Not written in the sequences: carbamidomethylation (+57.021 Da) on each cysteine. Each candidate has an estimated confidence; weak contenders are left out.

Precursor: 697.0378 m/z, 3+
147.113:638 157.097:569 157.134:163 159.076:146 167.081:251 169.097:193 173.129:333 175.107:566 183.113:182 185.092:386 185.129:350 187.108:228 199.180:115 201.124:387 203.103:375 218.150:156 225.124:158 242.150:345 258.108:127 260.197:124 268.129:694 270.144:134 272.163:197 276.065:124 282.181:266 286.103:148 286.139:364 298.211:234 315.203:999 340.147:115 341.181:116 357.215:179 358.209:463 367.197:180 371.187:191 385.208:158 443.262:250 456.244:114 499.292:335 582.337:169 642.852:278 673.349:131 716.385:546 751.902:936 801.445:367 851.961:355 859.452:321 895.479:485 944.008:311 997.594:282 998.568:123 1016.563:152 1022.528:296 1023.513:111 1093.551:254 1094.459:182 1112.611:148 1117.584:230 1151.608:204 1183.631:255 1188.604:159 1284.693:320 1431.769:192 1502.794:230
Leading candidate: TTPSTVAFTADGERLVGAPAK, 99%
PTMs: none; Formula: C91H149N25O31; Precursor mass error: +3.1 ppm; Bond coverage: 14 of 20; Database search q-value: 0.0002; Precursor neutral mass: 2088.092 Da; Stretches of unproven order: G12-V16, G17-A18
Fragment matches:
315.203  y3
751.902  y15++
268.129  int TPS-H2O
147.113  y1
157.097  int VG
175.107  a2
716.385  y14++
895.479  y18++
201.124  y2-NH3
185.092  b2-H2O
203.103  b2
801.445  y16++
286.139  int TPS
851.961  y17++
499.292  y10++
1284.693  y13
944.008  y19++
997.594  y10
642.852  y13++
1183.631  y12
443.262  y5
1502.794  y15
272.163  a3
169.097  int AP
1431.769  y14
385.208  int PSTV
218.150  y2
1112.611  y11
456.244  int PSTVA
Further peaks fit a co-eluting peptide: VSIAYSVLSDPNK, 2+, precursor 696.87. Ions: b2 187.108, y3 358.209, y6 673.349, y8 859.452, y10 1093.551

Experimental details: The study covers Caenorhabditis elegans and Homo sapiens. Digested with trypsin. Instrument = Q Exactive HF; fragmentation = HCD.